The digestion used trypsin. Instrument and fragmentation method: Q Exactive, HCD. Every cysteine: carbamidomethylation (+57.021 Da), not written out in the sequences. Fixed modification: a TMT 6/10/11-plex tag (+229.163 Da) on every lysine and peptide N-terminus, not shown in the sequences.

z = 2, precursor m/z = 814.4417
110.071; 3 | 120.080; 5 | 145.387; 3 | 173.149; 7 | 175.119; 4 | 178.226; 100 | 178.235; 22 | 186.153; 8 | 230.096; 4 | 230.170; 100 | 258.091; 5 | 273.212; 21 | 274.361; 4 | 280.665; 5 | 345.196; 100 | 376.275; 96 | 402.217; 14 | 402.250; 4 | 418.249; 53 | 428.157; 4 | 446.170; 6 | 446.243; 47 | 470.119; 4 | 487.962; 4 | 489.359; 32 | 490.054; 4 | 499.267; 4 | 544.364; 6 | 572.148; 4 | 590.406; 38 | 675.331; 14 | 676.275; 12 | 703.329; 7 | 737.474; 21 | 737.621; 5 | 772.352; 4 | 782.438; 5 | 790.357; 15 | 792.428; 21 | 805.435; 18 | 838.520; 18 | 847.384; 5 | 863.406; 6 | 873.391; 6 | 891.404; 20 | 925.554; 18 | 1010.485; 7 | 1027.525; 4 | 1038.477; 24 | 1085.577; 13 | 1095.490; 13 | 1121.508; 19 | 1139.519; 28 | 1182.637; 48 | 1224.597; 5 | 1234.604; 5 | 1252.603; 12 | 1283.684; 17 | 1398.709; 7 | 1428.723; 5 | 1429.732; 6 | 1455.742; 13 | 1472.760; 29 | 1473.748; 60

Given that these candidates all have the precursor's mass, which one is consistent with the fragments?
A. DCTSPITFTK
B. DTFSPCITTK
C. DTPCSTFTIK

Candidate C. Compare the matched b and y ions: 6 for A, 6 for B and 17 for C.

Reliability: 0.99
Annotated peaks: Imm-F = 120.080, int(PC-28) = 230.096, tag ion = 230.170, int(PC) = 258.091, b1 = 345.196, y1 = 376.275, a2 = 418.249, int(TPCS) = 446.170, b2 = 446.243, y2 = 489.359, y3 = 590.406, a4 = 675.331, b4 = 703.329, y4 = 737.474, b5-18 = 772.352, b5 = 790.357, prec-18^2 = 805.435, y5 = 838.520, a6 = 863.406, b6-18 = 873.391, b6 = 891.404, y6 = 925.554, b7 = 1038.477, y7 = 1085.577, b8-18 = 1121.508, b8 = 1139.519, y8 = 1182.637, b9-18 = 1234.604, b9 = 1252.603, y9 = 1283.684